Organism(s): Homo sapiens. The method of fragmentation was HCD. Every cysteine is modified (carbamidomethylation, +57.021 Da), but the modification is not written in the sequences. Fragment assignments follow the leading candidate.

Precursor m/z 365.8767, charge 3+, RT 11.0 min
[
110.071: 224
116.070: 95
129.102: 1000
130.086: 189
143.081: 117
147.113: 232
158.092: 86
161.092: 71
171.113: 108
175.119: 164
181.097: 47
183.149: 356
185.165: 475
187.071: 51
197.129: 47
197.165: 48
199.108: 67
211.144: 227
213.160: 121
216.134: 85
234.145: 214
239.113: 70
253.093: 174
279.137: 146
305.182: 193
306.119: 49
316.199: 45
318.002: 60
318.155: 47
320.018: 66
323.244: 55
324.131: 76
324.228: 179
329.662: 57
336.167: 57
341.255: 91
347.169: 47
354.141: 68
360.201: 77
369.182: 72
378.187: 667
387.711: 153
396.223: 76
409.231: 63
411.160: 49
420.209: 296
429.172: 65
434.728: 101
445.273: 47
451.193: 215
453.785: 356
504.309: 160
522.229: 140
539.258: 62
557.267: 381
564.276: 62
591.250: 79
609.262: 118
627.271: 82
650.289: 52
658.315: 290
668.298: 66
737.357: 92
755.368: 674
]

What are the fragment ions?
y1-H2O 129.10, y7 755.37, y7 2+ 378.19, internal VL-CO 185.17, y5 557.27, y4 420.21, y6 658.32, y1 147.11, b2-NH3 211.14, immonium H 110.07, internal PTHD 451.19, y2 234.15, y3 305.18, y1-NH3 130.09, b3-NH3 324.23, internal HD 253.09, b7-NH3 2+ 387.71, y5 2+ 279.14, internal PTHDA 522.23, internal VL 213.16, internal PTHDAS 609.26, internal PT-CO 171.11, y8 2+ 434.73, y7-H2O 737.36, b3 341.26, y2-H2O 216.13, p-NH3 3+ 360.20, internal HDA 324.13, b7 2+ 396.22, y7-H2O 2+ 369.18, internal TH 239.11, internal THD 354.14, internal PT 199.11, y5-H2O 539.26, y6 2+ 329.66, internal PTH 336.17, b3-H2O 323.24, internal DA 187.07, internal HDAS 411.16, internal PTH-H2O 318.16, internal PT-H2O 181.10

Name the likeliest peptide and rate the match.
KVLPTHDASK (0.99)

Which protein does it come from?
Filamin-A (FLNA, P21333), residues 1538 to 1547.